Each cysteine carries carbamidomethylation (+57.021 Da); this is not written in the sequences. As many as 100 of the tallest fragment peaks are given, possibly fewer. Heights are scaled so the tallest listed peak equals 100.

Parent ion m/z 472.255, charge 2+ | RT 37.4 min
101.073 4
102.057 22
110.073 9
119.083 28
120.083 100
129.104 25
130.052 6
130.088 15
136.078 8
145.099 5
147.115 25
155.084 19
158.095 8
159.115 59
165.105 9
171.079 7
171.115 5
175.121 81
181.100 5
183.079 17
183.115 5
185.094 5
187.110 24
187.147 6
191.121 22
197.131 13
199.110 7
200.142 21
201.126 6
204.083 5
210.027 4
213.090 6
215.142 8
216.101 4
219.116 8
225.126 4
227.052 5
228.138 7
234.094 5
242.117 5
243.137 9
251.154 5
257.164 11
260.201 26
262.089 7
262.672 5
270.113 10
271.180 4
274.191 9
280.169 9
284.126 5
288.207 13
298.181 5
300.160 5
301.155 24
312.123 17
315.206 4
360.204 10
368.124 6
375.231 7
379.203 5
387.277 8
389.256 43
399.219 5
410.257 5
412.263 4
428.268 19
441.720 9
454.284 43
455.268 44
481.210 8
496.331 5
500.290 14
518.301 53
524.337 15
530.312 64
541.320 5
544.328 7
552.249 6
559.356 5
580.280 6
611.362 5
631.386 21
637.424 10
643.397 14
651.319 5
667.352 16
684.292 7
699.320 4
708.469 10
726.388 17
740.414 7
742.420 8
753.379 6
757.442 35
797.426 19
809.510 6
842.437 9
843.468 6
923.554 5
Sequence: [-17.0265]-QTAAAETLR (98%)
Modified residues: cyclisation to pyroglutamate on the N-terminus; Theoretical neutral mass: 942.4771 Da; Backbone bonds with an ion: 6 of 8; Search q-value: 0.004; Precursor neutral mass: 942.495 Da; Order not shown by the fragments: Q1-T2
Annotated peaks:
175.121 y1
518.301 y4
389.256 y3
102.057 imm E
500.290 y4-H2O
288.207 y2
158.095 y1-NH3
213.090 b2
185.094 a2
284.126 b3
271.180 y2-NH3
101.073 imm Q

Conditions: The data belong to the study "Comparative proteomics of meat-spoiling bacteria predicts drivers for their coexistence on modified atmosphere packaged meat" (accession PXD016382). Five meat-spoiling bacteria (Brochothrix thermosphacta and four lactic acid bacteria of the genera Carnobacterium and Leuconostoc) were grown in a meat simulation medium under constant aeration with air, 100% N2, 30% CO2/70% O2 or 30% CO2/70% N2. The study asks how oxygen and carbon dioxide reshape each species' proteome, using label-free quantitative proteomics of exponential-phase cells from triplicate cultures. Experimental condition: material: bacterial cells; medium: meat simulation medium; time: exponential growth phase. Digestion enzyme: trypsin. The instrument in this experiment was Q Exactive HF-X; ions were fragmented by HCD.